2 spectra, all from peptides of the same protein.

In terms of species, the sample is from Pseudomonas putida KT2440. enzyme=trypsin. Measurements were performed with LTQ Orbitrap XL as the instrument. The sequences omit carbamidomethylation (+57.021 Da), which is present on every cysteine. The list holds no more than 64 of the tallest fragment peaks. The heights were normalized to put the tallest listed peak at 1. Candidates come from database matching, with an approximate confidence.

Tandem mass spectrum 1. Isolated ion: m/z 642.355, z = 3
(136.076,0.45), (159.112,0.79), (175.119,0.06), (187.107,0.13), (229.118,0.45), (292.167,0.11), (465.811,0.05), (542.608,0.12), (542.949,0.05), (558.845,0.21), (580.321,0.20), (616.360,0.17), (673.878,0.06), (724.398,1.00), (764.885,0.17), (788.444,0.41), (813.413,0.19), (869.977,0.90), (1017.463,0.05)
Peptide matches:
1. SVYKTDDADRLILLFR [secure, 99%]
Assigned peaks:
- 136.076: Y immonium
- 159.112: a2
- 175.119: y1
- 187.107: b2
- 292.167: int YK
- 465.811: y7^2+
- 558.845: y9^2+
- 580.321: y14^3+
- 616.360: y10^2+
- 673.878: y11^2+
- 724.398: y12^2+
- 788.444: y13^2+
- 869.977: y14^2+

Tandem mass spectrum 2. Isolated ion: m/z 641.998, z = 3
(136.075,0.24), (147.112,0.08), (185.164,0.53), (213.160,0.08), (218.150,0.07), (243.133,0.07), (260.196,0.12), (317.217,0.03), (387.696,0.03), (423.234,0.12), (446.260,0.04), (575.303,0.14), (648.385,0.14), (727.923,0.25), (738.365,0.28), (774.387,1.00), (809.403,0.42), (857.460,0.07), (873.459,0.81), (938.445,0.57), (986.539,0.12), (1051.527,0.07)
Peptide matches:
1. FRQGLGDVIEAYEEVAK [secure, 99%]
Assigned peaks:
- 136.075: Y immonium
- 147.112: y1
- 185.164: int VI-CO
- 213.160: int VI
- 218.150: y2
- 243.133: int IE
- 317.217: y3
- 387.696: b7^2+
- 446.260: y4
- 575.303: y5
- 738.365: y6
- 774.387: b7
- 809.403: y7
- 873.459: b8
- 938.445: y8
- 986.539: b9
- 1051.527: y9

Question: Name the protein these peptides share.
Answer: Phosphoribosylaminoimidazole-succinocarboxamide synthase (purC, Q88NG9).

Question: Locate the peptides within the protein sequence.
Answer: SVYKTDDADRLILLFR (14-29), FRQGLGDVIEAYEEVAK (214-230).

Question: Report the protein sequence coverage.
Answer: That is 33 of 236 residues, so 14%.